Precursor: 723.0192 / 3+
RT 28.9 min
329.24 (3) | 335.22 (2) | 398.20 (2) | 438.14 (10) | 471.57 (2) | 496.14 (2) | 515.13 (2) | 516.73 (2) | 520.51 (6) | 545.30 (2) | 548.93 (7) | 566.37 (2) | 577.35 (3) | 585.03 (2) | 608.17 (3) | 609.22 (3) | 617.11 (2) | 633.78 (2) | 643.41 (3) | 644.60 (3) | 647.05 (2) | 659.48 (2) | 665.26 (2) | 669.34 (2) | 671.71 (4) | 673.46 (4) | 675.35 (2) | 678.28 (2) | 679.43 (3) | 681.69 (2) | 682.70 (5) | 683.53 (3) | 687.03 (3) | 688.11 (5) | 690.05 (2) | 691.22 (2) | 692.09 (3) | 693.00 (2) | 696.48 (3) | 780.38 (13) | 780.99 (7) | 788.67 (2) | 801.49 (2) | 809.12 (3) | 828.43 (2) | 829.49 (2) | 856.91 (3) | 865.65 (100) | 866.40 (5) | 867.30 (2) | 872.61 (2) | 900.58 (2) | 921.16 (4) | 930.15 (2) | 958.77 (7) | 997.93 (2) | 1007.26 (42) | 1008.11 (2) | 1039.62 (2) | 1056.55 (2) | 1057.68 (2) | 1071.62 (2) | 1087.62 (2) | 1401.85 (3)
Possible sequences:
  GPPGEP[Oxidation]GPP[Oxidation]GPVGPP[Oxidation]GEKGEPGR | more likely than not, 70%
  anything else | less likely, 30%
Peaks accounted for:
- 329.24: y3 +PGR
- 643.41: y6 +KGE
- 1039.62: y10
- 548.93: y11++ +G
- 675.35: y14++ +GPV
- 780.38: y16++ +PP[Oxidation]
- 809.12: y17++ +G
- 865.65: y18++ +P[Oxidation]
- 1007.26: y21++ +PGE
- 438.14: b5
- 608.17: b7 +P[Oxidation]G

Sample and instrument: Organisms in this study: Mus musculus and Rattus norvegicus. Recorded for this sample: material: brain membrane fraction; treatment: affinity purification with anti-NRX1-3; method: Orbitrap Elite, CID top10. Cleavage enzyme: trypsin. The data were collected using CID fragmentation. The fragment scans are low resolution (about ±0.5 m/z).